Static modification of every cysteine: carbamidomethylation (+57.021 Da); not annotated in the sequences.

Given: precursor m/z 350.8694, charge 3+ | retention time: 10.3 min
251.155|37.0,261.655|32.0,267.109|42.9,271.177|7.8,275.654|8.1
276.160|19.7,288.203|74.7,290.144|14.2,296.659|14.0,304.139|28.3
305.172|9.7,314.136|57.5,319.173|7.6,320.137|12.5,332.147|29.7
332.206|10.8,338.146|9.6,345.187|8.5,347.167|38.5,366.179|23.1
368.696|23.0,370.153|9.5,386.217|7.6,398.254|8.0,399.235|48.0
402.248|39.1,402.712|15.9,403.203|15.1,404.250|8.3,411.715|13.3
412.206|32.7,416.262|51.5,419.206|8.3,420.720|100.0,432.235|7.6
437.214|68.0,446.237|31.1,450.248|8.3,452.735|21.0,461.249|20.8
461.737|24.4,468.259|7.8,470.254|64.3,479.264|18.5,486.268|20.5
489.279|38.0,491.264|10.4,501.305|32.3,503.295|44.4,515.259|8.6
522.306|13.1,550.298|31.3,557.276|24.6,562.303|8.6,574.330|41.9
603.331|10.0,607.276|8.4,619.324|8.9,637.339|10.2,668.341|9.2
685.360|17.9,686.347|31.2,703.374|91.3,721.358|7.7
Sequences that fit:
- HELGLPKKE | 0.99
Matched intensity: 16%
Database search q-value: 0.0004
Explained peaks: 404.25 = y3 +KKE; 501.31 = y4 +P; 251.16 = y4^2+; 267.11 = b2 +HE; 437.21 = b4 +LG; 550.30 = b5 +L; 275.65 = b5^2+; 419.21 = b4-H2O; 522.31 = a5
Probably mixed in: LVHEASQLR (3+), giving 288.20 = y2; 416.26 = y3; 479.26 = b4; 503.30 = y4; 574.33 = y5; 703.37 = y6

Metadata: The sample was sourced from Myxococcus xanthus DK 1622. The study asks how the phosphorylated single-domain response regulator EpsW activates exopolysaccharide biosynthesis in Myxococcus xanthus. It compares whole-cell proteomes of an epsW deletion mutant and wild type, and uses MiniTurbo proximity labelling (mTurbo-EpsW versus an sfGFP-mTurbo control) in wild type, difE and difD difG mutant backgrounds to find EpsW interaction partners. Recorded for this sample: strain: DK1622 background; material: cells. The peptides come from proteins digested with trypsin. The instrument was Orbitrap Exploris 480, and the fragmentation method was HCD.